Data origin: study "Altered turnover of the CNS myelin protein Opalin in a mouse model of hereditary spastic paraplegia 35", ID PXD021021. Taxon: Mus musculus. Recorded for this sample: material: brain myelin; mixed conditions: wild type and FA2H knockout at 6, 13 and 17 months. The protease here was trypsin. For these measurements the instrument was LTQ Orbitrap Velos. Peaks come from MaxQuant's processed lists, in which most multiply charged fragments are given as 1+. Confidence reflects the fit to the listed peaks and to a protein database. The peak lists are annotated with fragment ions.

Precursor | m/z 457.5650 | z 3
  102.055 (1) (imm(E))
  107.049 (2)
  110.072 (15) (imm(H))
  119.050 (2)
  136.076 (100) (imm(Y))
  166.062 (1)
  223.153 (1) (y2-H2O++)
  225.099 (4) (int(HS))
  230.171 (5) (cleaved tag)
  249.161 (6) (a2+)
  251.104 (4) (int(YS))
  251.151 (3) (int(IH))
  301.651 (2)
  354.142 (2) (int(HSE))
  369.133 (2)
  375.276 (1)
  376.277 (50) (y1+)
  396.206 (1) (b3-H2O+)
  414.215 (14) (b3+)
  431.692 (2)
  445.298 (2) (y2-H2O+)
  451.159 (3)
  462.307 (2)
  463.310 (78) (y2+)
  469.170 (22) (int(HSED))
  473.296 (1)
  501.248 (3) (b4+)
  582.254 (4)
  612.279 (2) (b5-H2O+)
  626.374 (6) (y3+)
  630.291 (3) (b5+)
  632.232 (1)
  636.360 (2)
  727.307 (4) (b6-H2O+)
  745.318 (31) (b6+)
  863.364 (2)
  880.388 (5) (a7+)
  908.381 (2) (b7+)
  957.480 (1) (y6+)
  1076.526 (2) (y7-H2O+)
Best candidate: YIHSEDYSK(+229.16), probability 99%
Chemical formula: C59[13C]4H92N13[15N]O20; Explained intensity: 93%; Backbone bonds with an ion: 6 of 8; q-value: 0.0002; From protein: CD82 antigen (Cd82, P40237); Residues: 254-262; Precursor neutral mass: 1369.673 Da; Order not fixed by the main ion series: Y1-H3